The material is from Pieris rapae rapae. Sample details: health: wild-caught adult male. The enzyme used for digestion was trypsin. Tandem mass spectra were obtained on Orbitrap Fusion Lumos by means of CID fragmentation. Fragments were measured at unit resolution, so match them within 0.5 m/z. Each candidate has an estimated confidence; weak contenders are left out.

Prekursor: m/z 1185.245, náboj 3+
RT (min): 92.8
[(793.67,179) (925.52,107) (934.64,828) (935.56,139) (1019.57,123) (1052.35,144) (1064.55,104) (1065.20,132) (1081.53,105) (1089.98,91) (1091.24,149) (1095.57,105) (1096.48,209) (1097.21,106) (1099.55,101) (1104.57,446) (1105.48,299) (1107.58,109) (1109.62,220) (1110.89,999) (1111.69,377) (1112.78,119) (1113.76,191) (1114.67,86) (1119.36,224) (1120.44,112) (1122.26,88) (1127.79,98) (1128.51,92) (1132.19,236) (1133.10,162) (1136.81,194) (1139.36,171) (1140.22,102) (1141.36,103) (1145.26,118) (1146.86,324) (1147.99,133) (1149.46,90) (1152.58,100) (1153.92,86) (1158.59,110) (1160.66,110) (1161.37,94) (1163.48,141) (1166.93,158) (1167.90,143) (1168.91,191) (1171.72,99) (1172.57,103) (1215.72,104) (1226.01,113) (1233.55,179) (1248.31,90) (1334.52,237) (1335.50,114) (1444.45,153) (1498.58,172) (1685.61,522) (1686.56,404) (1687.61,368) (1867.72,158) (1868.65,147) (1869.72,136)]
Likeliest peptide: AVASC[Carbamidomethyl]EQLAELN[Deamidated]HYVPTTAYTEPLTEEFLKK (possible)
Precursor neutral mass: 3552.713 Da
Ions assigned: 1104.57 -> y9, 1233.55 -> y10 +E, 1334.52 -> y11 +T, 934.64 -> y16++, 1248.31 -> y21++, 1172.57 -> b11, 1110.89 -> b20++, 1105.48 -> y9 isotope, 1335.50 -> y11 isotope